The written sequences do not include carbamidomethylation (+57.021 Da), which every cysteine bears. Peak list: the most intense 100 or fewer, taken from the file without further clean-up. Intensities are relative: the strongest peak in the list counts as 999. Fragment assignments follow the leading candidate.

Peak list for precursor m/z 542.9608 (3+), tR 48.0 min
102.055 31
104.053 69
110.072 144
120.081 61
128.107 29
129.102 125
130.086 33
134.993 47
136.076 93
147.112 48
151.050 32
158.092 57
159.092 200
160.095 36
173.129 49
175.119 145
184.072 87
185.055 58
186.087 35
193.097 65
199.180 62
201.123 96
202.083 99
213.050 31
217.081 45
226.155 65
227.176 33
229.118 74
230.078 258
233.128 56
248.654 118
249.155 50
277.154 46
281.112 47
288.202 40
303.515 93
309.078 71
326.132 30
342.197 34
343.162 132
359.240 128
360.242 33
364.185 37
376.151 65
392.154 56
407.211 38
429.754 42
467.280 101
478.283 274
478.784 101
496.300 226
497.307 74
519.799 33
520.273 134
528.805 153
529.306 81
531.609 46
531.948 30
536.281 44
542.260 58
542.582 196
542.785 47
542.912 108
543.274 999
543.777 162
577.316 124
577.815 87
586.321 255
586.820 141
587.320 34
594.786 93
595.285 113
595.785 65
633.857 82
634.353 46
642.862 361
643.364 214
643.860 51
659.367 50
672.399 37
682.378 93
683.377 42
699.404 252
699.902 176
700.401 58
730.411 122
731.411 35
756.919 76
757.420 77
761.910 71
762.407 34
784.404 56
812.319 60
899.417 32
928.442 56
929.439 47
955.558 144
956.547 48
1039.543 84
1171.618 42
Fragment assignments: y1 +R at 175.12, y2 +I at 288.20, y5 +EEL at 659.37, y6 +A at 730.41, y7++ +K at 429.75, y8 +P at 955.56, y8++ at 478.28, y9++ +T at 528.81, y10++ +D at 586.32, y11++ +I at 642.86, y12++ +L at 699.40, y13++ +D at 756.92, b2 +ND at 230.08, b3 +L at 343.16, y1-NH3 at 158.09, y9-H2O++ at 519.80, y10-H2O++ at 577.32, y11-H2O++ at 633.86, b2-NH3 at 213.05, b3-NH3 at 326.13, a2 at 202.08, int. LI-CO at 199.18, int. DL-CO at 201.12, int. DT at 217.08, int. PK at 226.16, int. LI at 227.18, int. DL at 229.12, imm. E at 102.06, y8++ isotope at 478.78, y9++ isotope at 529.31, y10-H2O++ isotope at 577.82, y10++ isotope at 586.82, y10++ 2nd isotope at 587.32, y11-H2O++ isotope at 634.35, y11++ isotope at 643.36, y11++ 2nd isotope at 643.86, y12++ isotope at 699.90, y12++ 2nd isotope at 700.40, y6 isotope at 731.41, y13++ isotope at 757.42
Sequence: NDLIDTPKAEELIR
How sure: confident, 99%
Elemental formula: C70H119N19O25
Monoisotopic mass: 1625.8625 Da
Cleavages seen: 11 of 13
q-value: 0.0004

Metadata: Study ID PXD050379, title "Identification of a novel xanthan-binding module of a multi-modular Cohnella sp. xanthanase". The biological source of the sample is Cohnella sp. A xanthan-degrading Cohnella sp. isolate from spoiled food thickener was grown on LB, glucose mineral medium or xanthan mineral medium. Culture supernatant secretomes (three biological replicates per medium) were compared by label-free proteomics to find xanthan-induced enzymes, leading to the xanthanase CspXan9 and its novel CBM66 xanthan-binding module. The sample: strain: 56 VKM B-36720; genome: JAZDQE000000000; material: culture supernatant (secretome); extract: in-gel tryptic digest. The digest was prepared with trypsin. The fragmentation method was HCD, and the measurements were made on Q Exactive HF.